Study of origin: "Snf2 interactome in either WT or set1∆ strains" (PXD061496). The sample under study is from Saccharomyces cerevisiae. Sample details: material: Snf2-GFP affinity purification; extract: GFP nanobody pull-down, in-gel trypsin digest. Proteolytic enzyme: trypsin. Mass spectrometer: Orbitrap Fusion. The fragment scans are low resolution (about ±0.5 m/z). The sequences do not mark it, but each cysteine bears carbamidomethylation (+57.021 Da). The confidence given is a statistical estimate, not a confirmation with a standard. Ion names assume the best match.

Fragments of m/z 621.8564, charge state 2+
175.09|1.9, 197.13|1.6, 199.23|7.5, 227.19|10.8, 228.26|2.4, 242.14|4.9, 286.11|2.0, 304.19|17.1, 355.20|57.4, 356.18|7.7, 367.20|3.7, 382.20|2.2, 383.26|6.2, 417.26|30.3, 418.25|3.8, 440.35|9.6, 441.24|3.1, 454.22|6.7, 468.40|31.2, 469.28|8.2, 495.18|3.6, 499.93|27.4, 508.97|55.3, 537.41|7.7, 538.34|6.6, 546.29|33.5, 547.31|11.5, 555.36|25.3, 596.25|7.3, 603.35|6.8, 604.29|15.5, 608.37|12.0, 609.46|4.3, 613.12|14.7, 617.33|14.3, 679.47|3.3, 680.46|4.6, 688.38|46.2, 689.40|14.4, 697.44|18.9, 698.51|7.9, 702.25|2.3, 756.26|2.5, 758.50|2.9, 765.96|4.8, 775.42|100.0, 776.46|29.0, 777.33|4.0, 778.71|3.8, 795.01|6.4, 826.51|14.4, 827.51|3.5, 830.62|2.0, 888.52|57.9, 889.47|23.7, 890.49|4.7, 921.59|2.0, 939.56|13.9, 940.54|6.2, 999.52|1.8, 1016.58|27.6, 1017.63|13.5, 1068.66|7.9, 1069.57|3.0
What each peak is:
mz,ion
175.09,y1 +R
304.19,y2 +E
417.26,y3 +L
546.29,y4 +E
617.33,y5 +A
688.38,y6 +A
775.42,y7 +S
888.52,y8 +I
1016.58,y9 +Q
508.97,y9^2
227.19,b2 +LL
355.20,b3 +Q
468.40,b4 +I
555.36,b5 +S
697.44,b7 +AA
826.51,b8 +E
939.56,b9 +L
1068.66,b10 +E
286.11,y2-H2O
999.52,y9-NH3
499.93,y9-H2O^2
537.41,b5-H2O
608.37,b6-H2O
679.47,b7-H2O
680.46,b7-NH3
921.59,b9-H2O
199.23,a2
440.35,a4
613.12,parent-H2O^2
356.18,b3 13C
418.25,y3 13C
469.28,b4 13C
547.31,y4 13C
689.40,y6 13C
698.51,b7 13C
776.46,y7 13C
827.51,b8 13C
889.47,y8 13C
940.54,b9 13C
1017.63,y9 13C
1069.57,b10 13C
Peptide call: LLQISAAELER 0.99
Modifications: none
Elemental formula: C54H95N15O18
Calculated mass: 1241.6980 Da
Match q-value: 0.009
Source protein: SWI/SNF chromatin-remodeling complex subunit SNF5 (SNF5, P18480)
Protein's organism: Saccharomyces cerevisiae
Neutral mass: 1241.698 Da